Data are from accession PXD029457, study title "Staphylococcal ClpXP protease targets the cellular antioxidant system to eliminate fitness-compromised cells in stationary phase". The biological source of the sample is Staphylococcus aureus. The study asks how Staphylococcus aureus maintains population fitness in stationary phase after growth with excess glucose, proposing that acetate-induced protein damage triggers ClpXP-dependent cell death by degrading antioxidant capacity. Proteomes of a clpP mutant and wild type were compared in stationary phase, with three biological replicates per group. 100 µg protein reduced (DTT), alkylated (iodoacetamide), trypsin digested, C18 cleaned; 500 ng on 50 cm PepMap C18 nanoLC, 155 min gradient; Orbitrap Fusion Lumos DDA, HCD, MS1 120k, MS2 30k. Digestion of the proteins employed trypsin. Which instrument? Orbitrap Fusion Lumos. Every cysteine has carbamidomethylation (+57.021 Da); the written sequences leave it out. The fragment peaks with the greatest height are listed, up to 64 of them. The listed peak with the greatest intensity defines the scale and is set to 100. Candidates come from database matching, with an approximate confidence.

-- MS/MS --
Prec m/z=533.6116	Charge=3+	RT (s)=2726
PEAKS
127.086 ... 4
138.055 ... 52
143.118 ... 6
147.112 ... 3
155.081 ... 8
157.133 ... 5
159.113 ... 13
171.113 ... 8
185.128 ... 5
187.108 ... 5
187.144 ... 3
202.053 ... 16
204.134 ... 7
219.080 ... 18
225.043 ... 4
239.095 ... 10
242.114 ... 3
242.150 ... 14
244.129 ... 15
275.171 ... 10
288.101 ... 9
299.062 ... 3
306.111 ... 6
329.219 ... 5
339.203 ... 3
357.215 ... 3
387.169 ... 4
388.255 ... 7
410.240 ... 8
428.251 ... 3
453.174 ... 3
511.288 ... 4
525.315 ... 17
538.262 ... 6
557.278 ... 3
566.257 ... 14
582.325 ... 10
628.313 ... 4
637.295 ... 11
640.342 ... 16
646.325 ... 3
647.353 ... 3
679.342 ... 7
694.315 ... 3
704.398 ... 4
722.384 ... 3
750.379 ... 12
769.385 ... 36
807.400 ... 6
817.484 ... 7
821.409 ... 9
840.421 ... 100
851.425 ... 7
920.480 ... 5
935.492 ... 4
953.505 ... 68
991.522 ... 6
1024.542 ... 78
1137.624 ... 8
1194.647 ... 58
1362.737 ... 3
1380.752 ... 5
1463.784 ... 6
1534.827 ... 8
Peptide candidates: {"AM(ox)SVGLALAEDHLAGK": "99%"}
PTMs: oxidation on M2 | Molecular formula: C68H115N19O23S | Calculated monoisotopic mass: 1597.8134 Da | Cleavages seen: 14 of 15 | Organism: Staphylococcus aureus | Specificity: one end was not made by the enzyme | Residues whose order the peaks leave open: A1-M2
Annotated peaks:
840.421,y8
1024.542,y10
953.505,y9
1194.647,y12
769.385,y7
219.080,b2
525.315,y5
640.342,y6
244.129,internal-SVG
242.150,internal-GLA
275.171,y3
582.325,b7-CH4SO
288.101,b3-H2O
1137.624,y11
155.081,b2-CH4SO
171.113,internal-GL
204.134,y2
388.255,y4
143.118,internal-GL-CO
306.111,b3
1463.784,y15-CH4SO
187.108,y2-NH3
185.128,internal-LA
1380.752,y14
157.133,internal-LA-CO
935.492,y9-H2O
511.288,b6-CH4SO
628.313,b7-H2O
387.169,b4-H2O
646.325,b7
557.278,b6-H2O
1362.737,y14-H2O
242.114,b3-CH4SO
453.174,internal-AEDH
357.215,internal-SVGL
147.112,y1